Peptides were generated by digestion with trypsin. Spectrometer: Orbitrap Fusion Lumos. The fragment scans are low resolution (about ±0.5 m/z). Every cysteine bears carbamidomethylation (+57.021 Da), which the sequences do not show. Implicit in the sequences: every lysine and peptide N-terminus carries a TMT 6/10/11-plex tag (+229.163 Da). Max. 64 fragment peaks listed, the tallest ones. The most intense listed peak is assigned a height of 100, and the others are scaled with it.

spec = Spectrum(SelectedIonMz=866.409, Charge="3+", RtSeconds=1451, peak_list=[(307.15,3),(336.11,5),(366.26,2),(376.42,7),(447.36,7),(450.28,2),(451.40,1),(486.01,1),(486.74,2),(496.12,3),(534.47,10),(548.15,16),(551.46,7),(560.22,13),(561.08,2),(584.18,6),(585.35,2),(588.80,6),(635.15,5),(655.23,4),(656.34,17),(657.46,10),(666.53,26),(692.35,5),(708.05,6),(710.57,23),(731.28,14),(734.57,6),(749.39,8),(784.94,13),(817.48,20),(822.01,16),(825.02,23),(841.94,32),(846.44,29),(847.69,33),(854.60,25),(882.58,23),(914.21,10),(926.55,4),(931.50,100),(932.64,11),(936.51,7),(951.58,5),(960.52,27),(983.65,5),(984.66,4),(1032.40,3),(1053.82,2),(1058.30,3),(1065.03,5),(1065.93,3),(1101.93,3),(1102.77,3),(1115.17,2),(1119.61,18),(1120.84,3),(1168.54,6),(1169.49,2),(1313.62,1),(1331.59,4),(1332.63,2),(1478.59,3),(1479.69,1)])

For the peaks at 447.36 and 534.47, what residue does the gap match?
Between the peaks lies a gap of 87.11, matching serine (S), for which the residue mass is 87.03.

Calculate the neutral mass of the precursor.
From (m/z − 1.00728) × 3 we get 2596.205 Da.

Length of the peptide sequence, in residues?
It contains 22 residues.

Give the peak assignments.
{"y1": 376.42, "y2": 447.36, "y3": 534.47, "y10++": 560.22, "y12++": 666.53, "y5": 692.35, "y13-H3PO4++": 708.05, "y6": 749.39, "y15-H3PO4++": 784.94, "y15-H2O++": 825.02, "y17++": 926.55, "b7": 931.50, "b7 iso1": 932.64, "y8": 951.58, "y10": 1119.61, "b10-H3PO4": 1168.54, "b10-H3PO4 iso1": 1169.49, "y12": 1331.59, "y12 iso1": 1332.63, "b12": 1478.59, "b12 iso1": 1479.69}

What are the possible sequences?
SLSDNGQPGT(ph)PDPADSGGTSAK
Match confidence: 0.98

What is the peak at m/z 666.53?
The signal at m/z 666.53 is annotated y12++: the last 12 residues (PDPADSGGTSAK), charge 2+.

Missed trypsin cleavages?
Count: 0.